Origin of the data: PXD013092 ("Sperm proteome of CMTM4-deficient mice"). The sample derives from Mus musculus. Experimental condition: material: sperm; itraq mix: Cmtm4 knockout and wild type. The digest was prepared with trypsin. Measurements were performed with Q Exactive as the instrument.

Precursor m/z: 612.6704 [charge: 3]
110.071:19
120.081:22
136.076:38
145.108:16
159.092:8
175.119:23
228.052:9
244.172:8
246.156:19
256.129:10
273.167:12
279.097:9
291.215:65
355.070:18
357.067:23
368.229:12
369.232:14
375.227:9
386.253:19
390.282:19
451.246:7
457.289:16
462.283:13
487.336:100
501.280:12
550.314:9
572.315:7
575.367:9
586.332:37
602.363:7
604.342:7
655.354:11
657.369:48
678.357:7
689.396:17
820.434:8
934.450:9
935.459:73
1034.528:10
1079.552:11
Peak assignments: 291.215 y1; 390.282 y2; 487.336 y3; 244.172 y3^2; 602.363 y4; 689.396 y5; 273.167 b1; 386.253 b2; 457.289 b3; 586.332 b4; 657.369 b5; 820.434 b6; 935.459 b7; 1034.528 b8; 279.097 internal YD; 136.076 immonium Y; 145.108 whole tag
Putative IDs:
1) [+144.1021]-QIAEAYDVLSDPVK[+144.1021], probability 99%
Molecular formula: C77[13C]6H134N18[15N]2O26
Monoisotopic mass: 1834.9920 Da
Mass error: -1.4 ppm
Explained intensity: 64%
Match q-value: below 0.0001
Protein: DnaJ homolog subfamily B member 13 (Dnajb13, Q80Y75)
Location: 47-60
Taxon: Mus musculus
Precursor neutral mass: 1834.989 Da